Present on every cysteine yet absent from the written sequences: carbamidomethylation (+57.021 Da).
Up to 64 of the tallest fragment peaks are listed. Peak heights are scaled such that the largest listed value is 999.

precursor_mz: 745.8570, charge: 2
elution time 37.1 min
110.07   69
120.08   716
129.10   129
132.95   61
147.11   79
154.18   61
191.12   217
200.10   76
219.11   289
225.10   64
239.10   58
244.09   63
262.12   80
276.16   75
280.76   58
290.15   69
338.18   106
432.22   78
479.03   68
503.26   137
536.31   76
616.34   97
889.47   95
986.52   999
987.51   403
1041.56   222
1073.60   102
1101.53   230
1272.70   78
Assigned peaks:
ion	m/z
y3 +QER	432.22
y4 +A	503.26
y5 +L	616.34
y7 +CI	889.47
y8 +P	986.52
y9 +D	1101.53
b2 +FN	262.12
int. AQ	200.10
int. QD	244.09
imm(F)	120.08
Candidate: FNQDPCILAQER
Reliability: secure, 99%
Elemental formula: C63H99N19O21S | Theoretical neutral mass: 1489.6984 Da | Explained intensity: 53% | Taxon: Mus musculus

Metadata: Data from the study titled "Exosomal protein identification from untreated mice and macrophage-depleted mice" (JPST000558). Sample species: Mus musculus. The sample: material: plasma-derived exosomes; treatment: macrophage depletion. Proteolytic enzyme: trypsin. The instrument in this experiment was Q Exactive.